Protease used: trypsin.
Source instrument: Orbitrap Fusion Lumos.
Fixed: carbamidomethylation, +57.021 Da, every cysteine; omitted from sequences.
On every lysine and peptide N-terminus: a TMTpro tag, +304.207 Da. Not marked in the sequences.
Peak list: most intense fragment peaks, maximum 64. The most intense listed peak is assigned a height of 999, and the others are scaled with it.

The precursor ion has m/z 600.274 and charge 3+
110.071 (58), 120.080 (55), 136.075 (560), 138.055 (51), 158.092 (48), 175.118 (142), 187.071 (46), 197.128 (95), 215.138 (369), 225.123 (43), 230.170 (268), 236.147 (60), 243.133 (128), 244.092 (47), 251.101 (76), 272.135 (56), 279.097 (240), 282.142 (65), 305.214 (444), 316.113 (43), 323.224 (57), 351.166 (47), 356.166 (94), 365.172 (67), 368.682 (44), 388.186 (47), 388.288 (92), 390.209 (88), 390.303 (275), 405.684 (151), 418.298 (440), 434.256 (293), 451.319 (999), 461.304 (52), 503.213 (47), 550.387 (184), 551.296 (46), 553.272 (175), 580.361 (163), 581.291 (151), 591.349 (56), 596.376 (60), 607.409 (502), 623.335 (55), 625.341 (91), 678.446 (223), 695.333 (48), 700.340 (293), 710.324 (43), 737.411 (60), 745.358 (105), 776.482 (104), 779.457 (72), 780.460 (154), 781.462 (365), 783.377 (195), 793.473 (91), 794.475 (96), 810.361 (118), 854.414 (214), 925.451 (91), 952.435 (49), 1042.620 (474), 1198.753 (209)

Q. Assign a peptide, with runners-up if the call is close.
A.
1. EM(+15.99)NDAAM(+15.99)FYTNR | 99%

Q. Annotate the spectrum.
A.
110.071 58 ?
120.080 55 imm. F
136.075 560 imm. Y
138.055 51 ?
158.092 48 y(1)-NH3
175.118 142 y(1)
187.071 46 ?
197.128 95 ?
215.138 369 ?
225.123 43 ?
230.170 268 ?
236.147 60 ?
243.133 128 ?
244.092 47 ?
251.101 76 ?
272.135 56 y(2)-NH3
279.097 240 ?
282.142 65 ?
305.214 444 cleaved tag
316.113 43 ?
323.224 57 ?
351.166 47 ?
356.166 94 ?
365.172 67 ?
368.682 44 ?
388.186 47 ?
388.288 92 ?
390.209 88 y(3)
390.303 275 ?
405.684 151 ?
418.298 440 ?
434.256 293 b(1)
451.319 999 ?
461.304 52 ?
503.213 47 ?
550.387 184 ?
551.296 46 ?
553.272 175 y(4)
580.361 163 ?
581.291 151 b(2)
591.349 56 ?
596.376 60 ?
607.409 502 ?
623.335 55 ?
625.341 91 ?
678.446 223 ?
695.333 48 b(3)
700.340 293 y(5)
710.324 43 ?
737.411 60 ?
745.358 105 ?
776.482 104 ?
779.457 72 ?
780.460 154 ?
781.462 365 ?
783.377 195 y(6)-CH4SO
793.473 91 ?
794.475 96 ?
810.361 118 b(4)
854.414 214 y(7)-CH4SO
925.451 91 y(8)-CH4SO
952.435 49 b(6)
1042.620 474 ?
1198.753 209 ?

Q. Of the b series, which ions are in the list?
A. b1, b2, b3, b4 and b6.

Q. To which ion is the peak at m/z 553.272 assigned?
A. The ion at m/z 553.272 is y(4), corresponding to the last 4 residues (YTNR), charge 1+.

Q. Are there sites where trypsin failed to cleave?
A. None.